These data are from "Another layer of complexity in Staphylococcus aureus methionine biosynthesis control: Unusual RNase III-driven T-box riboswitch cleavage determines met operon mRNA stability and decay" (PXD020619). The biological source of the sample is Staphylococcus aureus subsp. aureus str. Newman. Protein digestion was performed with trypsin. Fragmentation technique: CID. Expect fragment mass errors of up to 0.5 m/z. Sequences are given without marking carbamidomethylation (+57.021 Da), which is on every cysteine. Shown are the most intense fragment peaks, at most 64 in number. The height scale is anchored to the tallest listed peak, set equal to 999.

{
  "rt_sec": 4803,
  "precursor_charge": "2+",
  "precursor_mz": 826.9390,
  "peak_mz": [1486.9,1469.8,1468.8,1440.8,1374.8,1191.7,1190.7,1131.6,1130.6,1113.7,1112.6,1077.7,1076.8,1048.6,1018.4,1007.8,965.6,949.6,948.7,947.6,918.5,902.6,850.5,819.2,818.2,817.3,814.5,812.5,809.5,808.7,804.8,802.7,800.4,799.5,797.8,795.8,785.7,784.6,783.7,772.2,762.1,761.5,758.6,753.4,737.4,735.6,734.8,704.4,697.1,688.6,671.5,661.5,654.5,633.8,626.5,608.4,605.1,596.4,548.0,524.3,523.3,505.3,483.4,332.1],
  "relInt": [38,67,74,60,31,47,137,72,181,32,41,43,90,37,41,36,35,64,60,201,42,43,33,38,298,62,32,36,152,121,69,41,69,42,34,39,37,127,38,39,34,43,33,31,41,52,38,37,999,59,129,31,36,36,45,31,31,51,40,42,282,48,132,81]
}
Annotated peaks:
m/z 523.3: y4
m/z 965.6: y7 +YIR[Label:13C(6)15N(4)]
m/z 483.4: y7^2+
m/z 548.0: y8^2+ +E
m/z 661.5: y10^2+ +LN
m/z 697.1: y11^2+ +A
m/z 761.5: y12^2+ +E
m/z 332.1: b3 +MEA
m/z 1130.6: b9
m/z 1468.8: b12 +PQL
m/z 505.3: y4-H2O
m/z 671.5: y5-H2O
m/z 947.6: y7-H2O
m/z 1190.7: y9-H2O
m/z 1374.8: y11-H2O
m/z 1112.6: b9-H2O
m/z 1440.8: a12
m/z 818.2: parent-H2O^2+
m/z 524.3: y4 isotope
m/z 1131.6: b9 isotope
m/z 1469.8: b12 isotope
Proposed sequence: MEALNEYIR[Label:13C(6)15N(4)]PQLR[Label:13C(6)15N(4)], 0.99
Modifications: a heavy SILAC label on R9 and a heavy SILAC label on R13
Molecular formula: C59[13C]12H117N13[15N]8O21S
Theoretical neutral mass: 1651.8619 Da
Mass error: +0.9 ppm
Cleavages seen: 7 of 12
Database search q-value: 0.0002
Protein: UPF0637 protein NWMN_0972 (NWMN_0972, A6QFW2)
Position in protein: 23-35
Taxon: Staphylococcus aureus
Neutral mass: 1651.863 Da
Order not fixed by the main ion series: L4-N5, Y7-R9, P10-L12